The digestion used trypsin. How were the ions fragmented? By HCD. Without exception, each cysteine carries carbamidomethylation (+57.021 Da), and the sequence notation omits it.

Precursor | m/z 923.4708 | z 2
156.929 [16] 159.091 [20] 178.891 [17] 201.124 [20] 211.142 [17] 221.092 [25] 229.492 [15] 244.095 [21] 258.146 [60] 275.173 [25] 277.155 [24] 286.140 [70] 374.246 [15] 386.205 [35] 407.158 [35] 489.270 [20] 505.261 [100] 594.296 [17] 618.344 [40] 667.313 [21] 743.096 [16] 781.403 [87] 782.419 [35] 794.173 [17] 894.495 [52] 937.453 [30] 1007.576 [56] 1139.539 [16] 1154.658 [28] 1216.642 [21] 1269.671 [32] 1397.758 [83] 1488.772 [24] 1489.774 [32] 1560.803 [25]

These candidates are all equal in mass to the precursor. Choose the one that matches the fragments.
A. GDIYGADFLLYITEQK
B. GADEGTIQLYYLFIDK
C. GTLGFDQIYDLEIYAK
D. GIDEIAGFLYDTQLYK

The answer is GDIYGADFLLYITEQK, option A.

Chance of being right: 99%
Labelled peaks: y2 at 275.173, y4 at 505.261, y5 at 618.344, y6 at 781.403, y7 at 894.495, y8 at 1007.576, y9 at 1154.658, y10 at 1269.671, y12 at 1397.758, y13 at 1560.803, b3 at 286.140, y3-H2O at 386.205, a3 at 258.146, internal-YG at 221.092, internal-GAD at 244.095, internal-IY at 277.155, internal-FLL at 374.246, internal-YGAD at 407.158, internal-DFLL at 489.270